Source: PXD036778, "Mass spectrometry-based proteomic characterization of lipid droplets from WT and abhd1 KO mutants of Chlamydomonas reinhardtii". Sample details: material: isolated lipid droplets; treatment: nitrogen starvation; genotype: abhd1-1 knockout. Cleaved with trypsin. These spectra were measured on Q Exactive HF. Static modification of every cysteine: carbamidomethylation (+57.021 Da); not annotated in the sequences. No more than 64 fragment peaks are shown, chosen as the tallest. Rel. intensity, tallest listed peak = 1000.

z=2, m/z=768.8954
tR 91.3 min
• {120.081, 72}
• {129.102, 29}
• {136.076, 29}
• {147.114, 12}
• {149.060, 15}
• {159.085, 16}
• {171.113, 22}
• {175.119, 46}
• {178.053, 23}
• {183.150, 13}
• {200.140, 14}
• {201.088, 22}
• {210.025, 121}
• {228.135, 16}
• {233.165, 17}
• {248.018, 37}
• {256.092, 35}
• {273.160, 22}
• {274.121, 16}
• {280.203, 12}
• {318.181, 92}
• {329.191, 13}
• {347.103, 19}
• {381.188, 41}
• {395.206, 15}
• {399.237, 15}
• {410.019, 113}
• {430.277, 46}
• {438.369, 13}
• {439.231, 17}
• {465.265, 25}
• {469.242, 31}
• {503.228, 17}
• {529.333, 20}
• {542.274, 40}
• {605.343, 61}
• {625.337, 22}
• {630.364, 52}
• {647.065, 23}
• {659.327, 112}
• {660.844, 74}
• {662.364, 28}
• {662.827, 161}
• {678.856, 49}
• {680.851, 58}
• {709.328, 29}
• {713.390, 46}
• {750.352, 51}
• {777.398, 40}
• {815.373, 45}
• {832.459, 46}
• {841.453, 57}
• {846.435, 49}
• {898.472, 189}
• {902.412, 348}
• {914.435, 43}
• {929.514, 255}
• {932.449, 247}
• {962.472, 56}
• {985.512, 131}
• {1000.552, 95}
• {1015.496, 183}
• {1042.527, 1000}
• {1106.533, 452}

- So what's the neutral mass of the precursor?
  By the relation M = (m/z − 1.00728) × 2, M is 1535.776 Da.

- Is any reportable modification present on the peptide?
  Yes, the peptide is modified: oxidation on M9.

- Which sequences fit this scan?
  IGFLGSGQM(+15.99)AEALAR, very high

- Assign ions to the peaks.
  175.119 -> y1+; 430.277 -> y4+; 630.364 -> y6+; 777.398 -> y7+; 962.472 -> y9+; 1106.533 -> y11+; 171.113 -> b2+; 318.181 -> b3+; 841.453 -> y8-CH4SO+; 898.472 -> y9-CH4SO+; 985.512 -> y10-CH4SO+; 1042.527 -> y11-CH4SO+; 120.081 -> Imm-F